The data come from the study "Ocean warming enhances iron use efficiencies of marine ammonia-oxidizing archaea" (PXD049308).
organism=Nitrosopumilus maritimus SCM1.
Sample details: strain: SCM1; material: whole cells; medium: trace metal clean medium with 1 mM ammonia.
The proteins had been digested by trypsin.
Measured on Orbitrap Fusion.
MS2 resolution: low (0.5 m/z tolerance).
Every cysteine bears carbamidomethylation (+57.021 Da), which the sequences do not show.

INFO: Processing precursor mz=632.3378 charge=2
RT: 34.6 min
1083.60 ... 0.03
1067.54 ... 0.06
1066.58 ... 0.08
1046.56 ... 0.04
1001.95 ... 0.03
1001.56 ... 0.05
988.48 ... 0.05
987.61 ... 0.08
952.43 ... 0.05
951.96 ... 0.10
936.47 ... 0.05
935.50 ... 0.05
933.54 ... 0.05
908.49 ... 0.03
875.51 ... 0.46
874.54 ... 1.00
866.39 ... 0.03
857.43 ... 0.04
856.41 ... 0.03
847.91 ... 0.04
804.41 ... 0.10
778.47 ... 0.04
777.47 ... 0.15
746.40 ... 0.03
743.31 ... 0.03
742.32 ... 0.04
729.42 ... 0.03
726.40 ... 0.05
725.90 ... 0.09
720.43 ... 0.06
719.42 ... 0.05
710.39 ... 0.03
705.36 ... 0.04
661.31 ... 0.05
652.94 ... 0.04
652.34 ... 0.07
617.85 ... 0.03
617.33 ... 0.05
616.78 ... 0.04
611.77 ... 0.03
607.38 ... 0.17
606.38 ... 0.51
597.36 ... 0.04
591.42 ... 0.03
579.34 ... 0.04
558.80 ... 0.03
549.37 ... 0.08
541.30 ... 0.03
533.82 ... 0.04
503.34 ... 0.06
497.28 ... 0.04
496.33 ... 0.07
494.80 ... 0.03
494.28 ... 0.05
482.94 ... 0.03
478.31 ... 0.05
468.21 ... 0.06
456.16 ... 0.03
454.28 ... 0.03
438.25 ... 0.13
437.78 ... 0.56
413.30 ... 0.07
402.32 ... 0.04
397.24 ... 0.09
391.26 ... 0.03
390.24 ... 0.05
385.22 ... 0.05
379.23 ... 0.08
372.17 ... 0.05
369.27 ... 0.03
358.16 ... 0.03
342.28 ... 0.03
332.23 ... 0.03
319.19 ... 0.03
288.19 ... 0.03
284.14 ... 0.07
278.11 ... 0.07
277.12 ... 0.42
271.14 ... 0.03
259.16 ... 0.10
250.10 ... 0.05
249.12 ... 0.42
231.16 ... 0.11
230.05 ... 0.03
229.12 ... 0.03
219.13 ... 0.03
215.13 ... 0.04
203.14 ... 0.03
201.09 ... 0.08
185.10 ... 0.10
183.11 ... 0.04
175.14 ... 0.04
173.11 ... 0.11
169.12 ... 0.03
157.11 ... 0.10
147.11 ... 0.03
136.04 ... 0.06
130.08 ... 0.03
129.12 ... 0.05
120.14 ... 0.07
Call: EFLPGEIVTMK
Reliability: 99%
Elemental formula: C58H94N12O17S
Bond coverage: 8 of 10
From protein: Ribose-phosphate pyrophosphokinase (Nmar_1774, A9A3X0)
Organism: Nitrosopumilus maritimus
Measured neutral mass: 1262.661 Da
Stretches of unproven order: E1-F2, T9-M10
Peak identities:
* 147.11 = y1+
* 379.23 = y3+
* 478.31 = y4+
* 591.42 = y5+
* 720.43 = y6+
* 777.47 = y7+
* 874.54 = y8+
* 437.78 = y8++
* 987.61 = y9+
* 277.12 = b2+
* 390.24 = b3+
* 129.12 = y1-H2O+
* 259.16 = b2-H2O+
* 372.17 = b3-H2O+
* 249.12 = a2+
* 120.14 = imm(F)
* 778.47 = y7+ isotope
* 875.51 = y8+ isotope
* 988.48 = y9+ isotope